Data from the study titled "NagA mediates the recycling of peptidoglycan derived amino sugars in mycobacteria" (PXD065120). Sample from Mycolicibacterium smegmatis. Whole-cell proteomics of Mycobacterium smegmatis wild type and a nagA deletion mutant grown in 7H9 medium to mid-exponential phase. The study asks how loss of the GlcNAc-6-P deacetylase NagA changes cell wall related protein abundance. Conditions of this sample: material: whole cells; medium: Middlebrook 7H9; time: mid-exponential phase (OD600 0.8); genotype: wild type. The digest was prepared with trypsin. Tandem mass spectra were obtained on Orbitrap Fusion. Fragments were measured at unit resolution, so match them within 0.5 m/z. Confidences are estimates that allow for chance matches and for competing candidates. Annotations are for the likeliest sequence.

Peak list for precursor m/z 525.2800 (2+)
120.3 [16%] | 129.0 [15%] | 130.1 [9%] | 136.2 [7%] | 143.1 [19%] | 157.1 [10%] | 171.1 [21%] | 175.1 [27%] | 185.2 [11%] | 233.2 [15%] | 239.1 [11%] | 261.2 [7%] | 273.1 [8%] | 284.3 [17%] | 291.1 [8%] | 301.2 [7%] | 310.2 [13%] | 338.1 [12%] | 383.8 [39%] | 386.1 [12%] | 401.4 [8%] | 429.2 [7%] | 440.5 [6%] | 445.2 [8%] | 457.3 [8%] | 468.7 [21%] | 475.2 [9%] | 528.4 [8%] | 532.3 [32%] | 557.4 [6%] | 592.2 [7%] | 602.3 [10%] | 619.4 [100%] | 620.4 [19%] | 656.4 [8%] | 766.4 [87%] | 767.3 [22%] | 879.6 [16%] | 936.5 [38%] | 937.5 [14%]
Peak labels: 175.1 [y1+ +R], 338.1 [y2+ +Y], 475.2 [y3+ +H], 532.3 [y4+ +G], 619.4 [y5+ +S], 310.2 [y5++], 766.4 [y6+ +F], 383.8 [y6++], 440.5 [y7++ +L], 936.5 [y8+ +G], 468.7 [y8++], 171.1 [b2+ +LG], 284.3 [b3+ +L], 157.1 [y1-H2O+], 457.3 [y3-H2O+], 602.3 [y5-NH3+], 301.2 [y5-H2O++], 557.4 [b6-H2O+], 429.2 [b8-H2O++], 143.1 [a2+], 120.3 [immonium F], 136.2 [immonium Y], 620.4 [y5+ isotope], 767.3 [y6+ isotope], 937.5 [y8+ isotope]
Ranking:
- LGLFSGHYR, probability 99%
PTMs: none | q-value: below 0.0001